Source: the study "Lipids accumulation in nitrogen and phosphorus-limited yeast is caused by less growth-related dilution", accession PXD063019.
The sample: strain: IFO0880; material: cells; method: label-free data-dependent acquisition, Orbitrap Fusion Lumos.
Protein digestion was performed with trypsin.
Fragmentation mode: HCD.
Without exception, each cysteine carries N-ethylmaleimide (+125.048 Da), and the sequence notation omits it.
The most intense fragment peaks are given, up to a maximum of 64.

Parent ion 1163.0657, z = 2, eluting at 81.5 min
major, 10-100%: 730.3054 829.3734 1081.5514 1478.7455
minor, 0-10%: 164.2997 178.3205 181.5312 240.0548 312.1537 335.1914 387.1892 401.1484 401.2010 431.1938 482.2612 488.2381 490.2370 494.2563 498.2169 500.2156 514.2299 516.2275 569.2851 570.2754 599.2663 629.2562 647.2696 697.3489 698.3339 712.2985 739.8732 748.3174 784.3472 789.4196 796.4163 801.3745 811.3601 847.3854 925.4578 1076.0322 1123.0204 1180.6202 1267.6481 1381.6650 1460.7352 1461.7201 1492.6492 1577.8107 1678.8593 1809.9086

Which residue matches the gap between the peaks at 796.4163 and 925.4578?
It works out to 129.0415, which fits glutamate (E) (residue mass 129.0426).

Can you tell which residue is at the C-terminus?
Lysine (K).

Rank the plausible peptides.
1) DTLGEMTVPNSVGVEVSQFTSK [very high]

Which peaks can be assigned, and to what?
312.1537 is b3-H2O; 335.1914 is y3; 387.1892 is b4; 401.2010 is TLGE internal; 431.1938 is LGEM internal; 482.2612 is y4; 498.2169 is b5-H2O; 516.2275 is b5; 629.2562 is b6-H2O; 647.2696 is b6; 697.3489 is y6; 730.3054 is b7-H2O; 739.8732 is y14++; 748.3174 is b7; 789.4196 is y15++; 796.4163 is y7; 829.3734 is b8-H2O; 847.3854 is b8; 925.4578 is y8; 1081.5514 is y10; 1180.6202 is y11; 1267.6481 is y12; 1460.7352 is y14-H2O; 1461.7201 is y14-NH3; 1478.7455 is y14; 1577.8107 is y15; 1678.8593 is y16; 1809.9086 is y17

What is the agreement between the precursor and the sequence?
Compared with the calculated m/z (1163.0676), the error amounts to -1.6 ppm.